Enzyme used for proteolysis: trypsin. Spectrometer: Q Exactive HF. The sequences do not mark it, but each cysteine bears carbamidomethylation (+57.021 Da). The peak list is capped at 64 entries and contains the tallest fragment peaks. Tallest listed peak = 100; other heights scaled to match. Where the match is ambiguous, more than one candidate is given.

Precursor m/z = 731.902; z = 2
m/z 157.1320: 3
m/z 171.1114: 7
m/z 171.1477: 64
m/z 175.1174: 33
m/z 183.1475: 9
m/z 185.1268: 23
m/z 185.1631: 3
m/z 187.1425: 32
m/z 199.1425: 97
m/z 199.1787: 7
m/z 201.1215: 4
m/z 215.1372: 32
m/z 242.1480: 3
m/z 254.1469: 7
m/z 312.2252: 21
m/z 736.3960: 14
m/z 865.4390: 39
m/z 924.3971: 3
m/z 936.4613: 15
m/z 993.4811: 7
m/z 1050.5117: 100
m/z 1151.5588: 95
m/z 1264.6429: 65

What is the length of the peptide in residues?
Number of residues: 14.

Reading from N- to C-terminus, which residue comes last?
It is arginine (R).

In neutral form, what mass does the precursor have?
With 1.00728 as the proton mass, (m/z − 1.00728) × 2 = 1461.789 Da.

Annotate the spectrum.
- 1050.5117: y10
- 199.1425: b2
- 1151.5588: y11
- 1264.6429: y12
- 171.1477: a2
- 865.4390: y7
- 175.1174: y1
- 187.1425: int(LT-CO)
- 215.1372: int(LT)
- 312.2252: b3
- 936.4613: y8
- 736.3960: y6

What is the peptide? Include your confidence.
VVLTGGAETAELFR
Assignment confidence: 0.99

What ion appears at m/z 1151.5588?
m/z 1151.5588 is identified as y11, representing the last 11 residues (TGGAETAELFR), charge 1+.

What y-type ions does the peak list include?
y1, y6, y7, y8, y10, y11 and y12.

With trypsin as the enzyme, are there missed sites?
Count: 0.

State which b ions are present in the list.
b2 and b3.